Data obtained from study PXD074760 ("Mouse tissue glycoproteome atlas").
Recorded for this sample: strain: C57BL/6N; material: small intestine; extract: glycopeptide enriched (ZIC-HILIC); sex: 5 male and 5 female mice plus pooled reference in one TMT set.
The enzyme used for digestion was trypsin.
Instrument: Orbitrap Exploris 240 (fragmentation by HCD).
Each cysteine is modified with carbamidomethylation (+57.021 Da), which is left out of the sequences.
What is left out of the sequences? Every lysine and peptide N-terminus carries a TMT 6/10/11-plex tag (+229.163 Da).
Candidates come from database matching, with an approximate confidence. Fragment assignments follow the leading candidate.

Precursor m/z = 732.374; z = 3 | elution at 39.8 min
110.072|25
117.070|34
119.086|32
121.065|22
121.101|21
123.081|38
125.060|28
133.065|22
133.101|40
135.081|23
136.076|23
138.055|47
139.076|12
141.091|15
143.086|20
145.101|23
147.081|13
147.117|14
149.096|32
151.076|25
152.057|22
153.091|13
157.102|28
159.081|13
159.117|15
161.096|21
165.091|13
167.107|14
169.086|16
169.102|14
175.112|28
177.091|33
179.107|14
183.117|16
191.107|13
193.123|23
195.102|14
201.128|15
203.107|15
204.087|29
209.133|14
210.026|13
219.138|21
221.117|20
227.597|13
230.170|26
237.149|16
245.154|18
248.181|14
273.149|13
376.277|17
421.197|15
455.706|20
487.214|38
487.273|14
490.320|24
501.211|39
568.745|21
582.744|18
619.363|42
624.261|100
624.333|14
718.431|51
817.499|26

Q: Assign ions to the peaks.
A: 376.277 [y1]; 490.320 [y2]; 619.363 [y3]; 718.431 [y4]; 817.499 [y5]; 487.273 [b2]; 624.333 [b3]; 421.197 [b5 2+]; 501.211 [b6 2+]; 582.744 [b7 2+]; 237.149 [y2-NH3 2+]; 624.261 [b8-H2O 2+]; 110.072 [imm(H)]; 136.076 [imm(Y)]; 230.170 [intact tag]

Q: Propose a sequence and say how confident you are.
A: QEHCGCYTLVVENK (firm, 99%)

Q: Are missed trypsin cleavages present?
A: Zero.

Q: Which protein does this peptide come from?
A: Myosin light chain kinase, smooth muscle (Mylk, Q6PDN3), residues 1324 to 1337.